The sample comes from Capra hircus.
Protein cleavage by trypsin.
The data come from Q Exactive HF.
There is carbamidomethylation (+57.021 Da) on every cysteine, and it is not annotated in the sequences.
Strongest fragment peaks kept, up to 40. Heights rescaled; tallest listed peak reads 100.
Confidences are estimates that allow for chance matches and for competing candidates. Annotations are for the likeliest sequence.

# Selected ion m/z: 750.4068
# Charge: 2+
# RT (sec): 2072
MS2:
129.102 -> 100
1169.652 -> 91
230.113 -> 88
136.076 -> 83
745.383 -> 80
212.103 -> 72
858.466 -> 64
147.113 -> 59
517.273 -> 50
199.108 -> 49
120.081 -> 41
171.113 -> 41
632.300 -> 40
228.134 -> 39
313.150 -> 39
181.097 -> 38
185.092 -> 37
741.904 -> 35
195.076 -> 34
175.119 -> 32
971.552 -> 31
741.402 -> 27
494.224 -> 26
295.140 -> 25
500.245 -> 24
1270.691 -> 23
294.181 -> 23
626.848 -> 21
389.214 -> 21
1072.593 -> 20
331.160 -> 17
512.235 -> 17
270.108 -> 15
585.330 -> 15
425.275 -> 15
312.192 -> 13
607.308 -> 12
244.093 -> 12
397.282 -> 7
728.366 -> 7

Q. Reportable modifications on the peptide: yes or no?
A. No reportable modification.

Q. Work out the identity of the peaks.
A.
129.102  y1-H2O
147.113  y1
171.113  internal TP-CO
181.097  internal TP-H2O
199.108  internal TP
212.103  b2-H2O
230.113  b2
244.093  internal DQ
294.181  internal PTL-H2O
312.192  internal PTL
313.150  b3-H2O
331.160  b3
389.214  y4
425.275  internal PTLI
500.245  y5-NH3
512.235  b5-NH3
517.273  y5
585.330  y11++
626.848  y12-H2O++
632.300  y6
741.402  precursor-H2O++
741.904  precursor-H2O++ isotope
745.383  y7
858.466  y8
971.552  y9
1072.593  y10
1169.652  y11
1270.691  y12

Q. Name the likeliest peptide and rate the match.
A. QTTPTLILDQGNAK (secure)

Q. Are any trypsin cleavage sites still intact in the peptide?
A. Missed cleavages: none.

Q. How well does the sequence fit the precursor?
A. Calculated m/z 750.4068 implies an error of 0.0 ppm.